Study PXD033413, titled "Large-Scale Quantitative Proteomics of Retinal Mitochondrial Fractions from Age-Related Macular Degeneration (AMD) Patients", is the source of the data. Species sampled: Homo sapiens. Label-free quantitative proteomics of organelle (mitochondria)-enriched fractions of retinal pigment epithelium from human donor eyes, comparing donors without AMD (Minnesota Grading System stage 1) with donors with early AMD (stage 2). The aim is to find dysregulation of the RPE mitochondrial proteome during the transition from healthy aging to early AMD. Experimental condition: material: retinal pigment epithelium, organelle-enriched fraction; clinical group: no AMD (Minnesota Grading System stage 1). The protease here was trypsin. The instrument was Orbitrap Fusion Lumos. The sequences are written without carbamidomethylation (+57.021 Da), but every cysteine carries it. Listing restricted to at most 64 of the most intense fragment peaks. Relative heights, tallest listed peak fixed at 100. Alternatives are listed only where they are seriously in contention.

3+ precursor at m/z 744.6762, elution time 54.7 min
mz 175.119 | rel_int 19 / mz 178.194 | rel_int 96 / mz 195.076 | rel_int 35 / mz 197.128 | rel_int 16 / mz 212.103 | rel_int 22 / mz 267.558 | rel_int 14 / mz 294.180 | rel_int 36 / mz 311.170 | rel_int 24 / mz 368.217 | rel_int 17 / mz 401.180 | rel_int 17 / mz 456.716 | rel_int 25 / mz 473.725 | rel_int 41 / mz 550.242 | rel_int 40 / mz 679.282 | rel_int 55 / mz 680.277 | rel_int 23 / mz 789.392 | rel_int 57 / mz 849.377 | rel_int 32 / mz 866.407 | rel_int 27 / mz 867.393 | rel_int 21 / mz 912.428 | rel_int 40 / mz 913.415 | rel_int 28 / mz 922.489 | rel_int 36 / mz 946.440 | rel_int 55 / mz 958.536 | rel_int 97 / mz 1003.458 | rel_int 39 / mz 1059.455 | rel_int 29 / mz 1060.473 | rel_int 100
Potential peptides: {"TAIHTAAMDM[Oxidation]LGGPGIESQCR": "85%"}
Elemental formula: C90H150N28O32S3
Share of listed intensity explained: 48%
Protein match: Hydroxysteroid dehydrogenase-like protein 2 (HSDL2, Q6YN16)
Protein positions: 199-219
Protein's organism: Homo sapiens
Observed mass: 2231.007 Da
Residues the ladder does not order: T1-D9, G15-I16, S18-C20
Annotation:
175.119 → y1
550.242 → y4
679.282 → y5
849.377 → y7
946.440 → y8
473.725 → y8^2+
1003.458 → y9
1060.473 → y10
912.428 → b9
456.716 → b9^2+
1059.455 → b10
212.103 → internal GGP